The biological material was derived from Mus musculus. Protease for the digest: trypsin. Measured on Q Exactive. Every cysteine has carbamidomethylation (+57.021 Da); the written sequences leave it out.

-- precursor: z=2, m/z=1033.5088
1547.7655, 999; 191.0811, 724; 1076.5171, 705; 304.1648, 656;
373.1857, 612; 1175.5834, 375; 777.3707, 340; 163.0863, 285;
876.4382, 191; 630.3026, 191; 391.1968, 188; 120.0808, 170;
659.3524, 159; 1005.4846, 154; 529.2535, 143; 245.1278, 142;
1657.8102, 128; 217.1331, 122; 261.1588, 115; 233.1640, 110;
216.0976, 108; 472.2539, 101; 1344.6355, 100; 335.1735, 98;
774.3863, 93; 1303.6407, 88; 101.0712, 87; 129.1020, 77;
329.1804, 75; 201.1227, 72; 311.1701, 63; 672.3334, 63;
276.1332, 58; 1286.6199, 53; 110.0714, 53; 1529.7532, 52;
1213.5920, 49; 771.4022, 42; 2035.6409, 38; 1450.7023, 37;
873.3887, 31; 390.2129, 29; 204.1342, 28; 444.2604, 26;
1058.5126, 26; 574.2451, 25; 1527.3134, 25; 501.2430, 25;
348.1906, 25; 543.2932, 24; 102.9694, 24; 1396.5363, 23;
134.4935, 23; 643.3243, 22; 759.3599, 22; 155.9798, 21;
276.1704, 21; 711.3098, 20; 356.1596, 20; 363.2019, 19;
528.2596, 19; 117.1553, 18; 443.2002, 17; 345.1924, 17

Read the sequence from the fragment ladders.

Precursor m/z = 1033.5088, charge = 2+, neutral mass = 2065.003 Da.

Beginning at water plus a proton (19.018), read the y ions from the C-terminus:
y2 204.1342: +185.1164 = possibly G + K
y3 335.1735: +131.0393 = M
y5 529.2535: +194.0800 = possibly G + H
y6 630.3026: +101.0491 = T
y7 777.3707: +147.0681 = F
y8 876.4382: +99.0675 = V
y9 1005.4846: +129.0464 = E
y10 1076.5171: +71.0325 = A
y11 1175.5834: +99.0663 = V
y12 1303.6407: +128.0573 = Q
y13 1450.7023: +147.0616 = F
y14 1547.7655: +97.0632 = P
Whole peptide (MH+) minus the last y ion: 518.24 = a gap of unknown composition

b ions in order from the N-terminus, measured from a proton (1.007):
b1 191.0811: +190.0738 = F with the terminal +43.01
b2 304.1648: +113.0837 = L/I
b3 391.1968: +87.0320 = S

The complement of y 1547.7655 lies 128.06 from b 391.1968: Q

That gives [Carbamyl]-FLSQPFQVAEVFT[194.0800]M[185.1164]; these steps do not settle the rest. Leu and Ile weigh the same, so both are written L.

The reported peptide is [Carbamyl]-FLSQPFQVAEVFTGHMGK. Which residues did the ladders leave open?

GH weighs 194.080, for the gap of 194.0800.
GK weighs 185.116, for the gap of 185.1164.
Peptide mass: 2065.009 Da (calculated).

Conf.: good
Fragment annotation: Q immonium (101.0712), H immonium (110.0714), F immonium (120.0808), y1-H2O (129.1020), a1 (163.0863), b1 (191.0811), int(LS) (201.1227), y2 (204.1342), int(SQ) (216.0976), int(PF-CO) (217.1331), int(PF) (245.1278), int(FQ) (276.1332), a2 (276.1704), b2 (304.1648), int(LSQ-H2O) (311.1701), int(LSQ) (329.1804), y3 (335.1735), int(VFT) (348.1906), a3 (363.2019), b3-H2O (373.1857), b3 (391.1968), int(FTGH) (443.2002), int(PFQV) (472.2539), b4-H2O (501.2430), y5 (529.2535), int(PFQVA) (543.2932), y6 (630.3026), y12-H2O²⁺ (643.3243), int(PFQVAE) (672.3334), y7-H2O (759.3599), y14²⁺ (774.3863), y7 (777.3707), y8 (876.4382), y9 (1005.4846), y10-H2O (1058.5126), y10 (1076.5171), y11 (1175.5834), y12-NH3 (1286.6199), y12 (1303.6407), y13 (1450.7023), y14-H2O (1529.7532), y14 (1547.7655), y15-H2O (1657.8102)